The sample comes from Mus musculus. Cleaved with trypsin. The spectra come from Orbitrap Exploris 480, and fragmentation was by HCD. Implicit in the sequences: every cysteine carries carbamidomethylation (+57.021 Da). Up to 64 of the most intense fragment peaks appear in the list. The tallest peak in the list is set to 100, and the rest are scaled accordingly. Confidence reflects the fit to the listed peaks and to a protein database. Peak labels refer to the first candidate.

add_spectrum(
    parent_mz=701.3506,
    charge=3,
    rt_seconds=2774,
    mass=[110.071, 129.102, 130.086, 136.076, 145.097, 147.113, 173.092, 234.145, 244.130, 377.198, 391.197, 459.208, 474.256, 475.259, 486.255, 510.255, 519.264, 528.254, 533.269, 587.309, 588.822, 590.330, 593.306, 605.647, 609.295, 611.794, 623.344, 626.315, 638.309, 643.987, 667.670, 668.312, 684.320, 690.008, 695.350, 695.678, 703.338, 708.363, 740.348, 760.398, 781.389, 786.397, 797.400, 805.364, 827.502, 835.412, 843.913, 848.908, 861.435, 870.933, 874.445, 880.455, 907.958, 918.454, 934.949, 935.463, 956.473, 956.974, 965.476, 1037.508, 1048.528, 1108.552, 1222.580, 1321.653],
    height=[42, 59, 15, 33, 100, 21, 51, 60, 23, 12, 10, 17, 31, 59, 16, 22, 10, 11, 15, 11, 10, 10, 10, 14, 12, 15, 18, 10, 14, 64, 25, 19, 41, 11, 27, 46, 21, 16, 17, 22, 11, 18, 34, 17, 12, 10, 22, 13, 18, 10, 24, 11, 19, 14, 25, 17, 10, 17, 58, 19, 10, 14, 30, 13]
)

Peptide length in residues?
18 residues.

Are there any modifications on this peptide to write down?
Yes, deamidation on N3.

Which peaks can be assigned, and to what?
ion	m/z
a2	145.097
y16+++	643.987
y2	234.145
y1-H2O	129.102
y16++	965.476
b2	173.092
p-NH3+++	695.678
imm H	110.071
imm Y	136.076
y10	1222.580
p-H2O+++	695.350
y17+++	667.670
b16++	934.949
y7	874.445
int(N[+0.9840]K)	244.130
y14++	843.913
y6	760.398
y4	510.255
y1	147.113
y8	1037.508
b6	668.312
y15++	907.958
b15-H2O++	861.435
y13++	786.397
y5	623.344
y16-NH3++	956.974
b13++	740.348
y1-NH3	130.086
b10++	533.269
y10++	611.794
y9	1108.552
y15+++	605.647
y11	1321.653
b8	880.455
int(YNHL)	528.254
b7	781.389
b7++	391.197
y16-H2O++	956.473
y8++	519.264
y14-NH3++	835.412

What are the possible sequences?
1. TAN[+0.9840]KDHLVNAYNHLFESK - almost certain, 99%